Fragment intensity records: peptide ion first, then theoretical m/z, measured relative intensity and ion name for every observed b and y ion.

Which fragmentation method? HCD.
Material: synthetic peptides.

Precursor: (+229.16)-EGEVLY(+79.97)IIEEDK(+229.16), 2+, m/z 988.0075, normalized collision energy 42
[
545.277 (100) b3+
376.276 (87) y1+
644.345 (58) b4+
757.429 (42) b5+
359.213 (33) b1+
1000.459 (29) b6+
620.345 (23) y3+
416.234 (19) b2+
491.303 (18) y2+
749.388 (16) y4+
862.472 (15) y5+
975.556 (10) y6+
1113.543 (6) b7+
1226.627 (4) b8+
]

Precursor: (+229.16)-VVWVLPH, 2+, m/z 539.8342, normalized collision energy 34
[
253.130 (100) y2+
713.455 (83) b4+
826.539 (66) b5+
614.386 (41) b3+
156.077 (32) y1+
428.307 (19) b2+
329.239 (11) b1+
366.214 (5) y3+
]

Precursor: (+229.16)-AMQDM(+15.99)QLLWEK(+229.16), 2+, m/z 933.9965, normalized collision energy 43
[
301.207 (100) b1+
675.333 (83) b4+
376.276 (75) y1+
432.248 (50) b2+
505.318 (38) y2+
691.398 (36) y3+
560.306 (28) b3+
804.482 (15) y4+
917.566 (6) y5+
950.427 (3) b6+
822.369 (2) b5+
1045.624 (2) y6+
1063.511 (2) b7+
1176.595 (1) b8+
]

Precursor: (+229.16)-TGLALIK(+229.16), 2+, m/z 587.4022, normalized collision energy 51
[
501.323 (100) b3+
388.239 (79) b2+
572.361 (79) b4+
376.276 (43) y1+
331.218 (31) b1+
489.360 (21) y2+
685.445 (13) b5+
602.444 (7) y3+
673.481 (5) y4+
]

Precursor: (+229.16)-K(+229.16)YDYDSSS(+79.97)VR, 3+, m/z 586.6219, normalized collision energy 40
[
433.263 (100) b3++
572.308 (84) b5++
175.119 (55) y1+
274.187 (27) y2+
615.824 (22) b6++
294.218 (11) b1++
514.794 (8) b4++
375.749 (5) b2++
659.340 (3) b7++
587.428 (1) b1+
865.518 (1) b3+
]

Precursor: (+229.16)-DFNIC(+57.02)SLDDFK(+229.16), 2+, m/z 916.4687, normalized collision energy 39
[
523.344 (100) y2+
606.308 (83) b3+
345.197 (69) b1+
376.276 (39) y1+
638.371 (39) y3+
719.393 (28) b4+
492.266 (27) b2+
753.398 (16) y4+
879.423 (15) b5+
1113.545 (14) y7+
953.514 (12) y6+
1309.593 (12) b9+
966.455 (9) b6+
1194.566 (8) b8+
866.482 (7) y5+
1079.539 (4) b7+
1226.629 (4) y8+
1340.672 (2) y9+
1487.740 (1) y10+
]

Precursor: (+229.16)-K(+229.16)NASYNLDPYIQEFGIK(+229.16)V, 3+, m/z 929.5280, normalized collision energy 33
[
682.882 (100) b8++
568.827 (21) b6++
645.450 (18) y4+
812.940 (17) b10++
792.518 (16) y5+
475.344 (14) y2+
1049.619 (14) y7+
1364.757 (13) b8+
921.561 (12) y6+
625.369 (11) b7++
731.409 (11) b9++
1422.819 (9) y10+
869.482 (6) b11++
1162.703 (6) y8+
511.805 (5) b5++
933.512 (5) b12++
588.428 (4) y3+
711.913 (3) y10++
998.033 (3) b13++
1136.646 (3) b6+
1249.730 (3) b7+
386.758 (2) b3++
430.274 (2) b4++
587.428 (2) b1+
859.540 (2) b4+
1022.604 (2) b5+
1325.767 (2) y9+
701.471 (1) b2+
772.508 (1) b3+
1537.846 (1) y11+
]

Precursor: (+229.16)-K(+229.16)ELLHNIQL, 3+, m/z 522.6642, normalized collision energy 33
[
597.374 (100) b6++
540.352 (66) b5++
471.823 (38) b4++
653.916 (32) b7++
260.160 (16) y2+
415.281 (8) b3++
132.102 (4) y1+
358.739 (2) b2++
717.945 (2) b8++
942.639 (2) b4+
]

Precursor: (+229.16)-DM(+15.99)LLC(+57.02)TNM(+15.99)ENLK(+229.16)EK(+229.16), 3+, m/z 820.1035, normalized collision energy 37
[
376.276 (100) y1+
345.197 (97) b1+
545.355 (74) y5++
505.318 (70) y2+
862.576 (52) y3+
718.401 (48) b4+
488.334 (37) y4++
605.317 (36) b3+
1089.703 (30) y5+
609.877 (29) y6++
431.792 (27) y3++
492.233 (24) b2+
870.955 (19) y10++
975.660 (19) y4+
878.431 (18) b5+
1218.746 (18) y6+
740.416 (17) y8++
927.497 (14) y11++
790.940 (13) y9++
1093.522 (13) b7+
979.479 (10) b6+
683.394 (9) y7++
984.039 (7) y12++
1057.557 (7) y13++
977.496 (5) b12++
]

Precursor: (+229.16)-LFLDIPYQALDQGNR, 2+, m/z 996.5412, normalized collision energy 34
[
718.434 (100) b4+
474.242 (56) y4+
1161.565 (47) y10+
831.518 (42) b5+
1274.649 (35) y11+
343.254 (32) b1+
490.323 (25) b2+
1389.676 (13) y12+
603.407 (11) b3+
1649.828 (9) y14+
1502.760 (7) y13+
175.119 (6) y1+
1518.841 (6) b11+
589.269 (5) y5+
773.390 (5) y7+
1219.692 (4) b8+
702.353 (3) y6+
1064.512 (3) y9+
1091.634 (3) b7+
1290.729 (3) b9+
346.183 (2) y3+
901.449 (2) y8+
1817.964 (2) b14+
]

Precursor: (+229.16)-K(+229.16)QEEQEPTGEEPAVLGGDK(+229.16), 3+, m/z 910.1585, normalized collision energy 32
[
605.346 (100) y4+
872.444 (97) b11++
985.588 (88) y8+
718.430 (86) y5+
615.840 (81) b6++
807.922 (58) b10++
376.276 (47) y1+
1230.673 (41) b6+
956.489 (31) b13++
817.498 (27) y6+
551.319 (23) b5++
714.890 (23) b8++
493.298 (21) y8++
548.324 (21) y3+
664.367 (17) b7++
743.401 (17) b9++
1006.023 (17) b14++
487.290 (14) b4++
888.535 (14) y7+
1101.630 (14) b5+
920.970 (13) b12++
1114.631 (12) y9+
1498.795 (11) y13+
749.901 (10) y13++
973.572 (9) b4+
422.768 (8) b3++
942.973 (8) y16++
1300.695 (8) y11+
1743.880 (8) b11+
491.303 (7) y2+
587.428 (7) b1+
844.529 (6) b3+
1062.565 (6) b15++
1614.838 (6) b10+
1243.673 (4) y10+
1401.742 (4) y12+
1177.100 (3) b18++
1428.773 (3) b8+
294.218 (2) b1++
358.247 (2) b2++
359.718 (2) y5++
557.819 (2) y9++
1485.795 (2) b9+
409.253 (1) y6++
]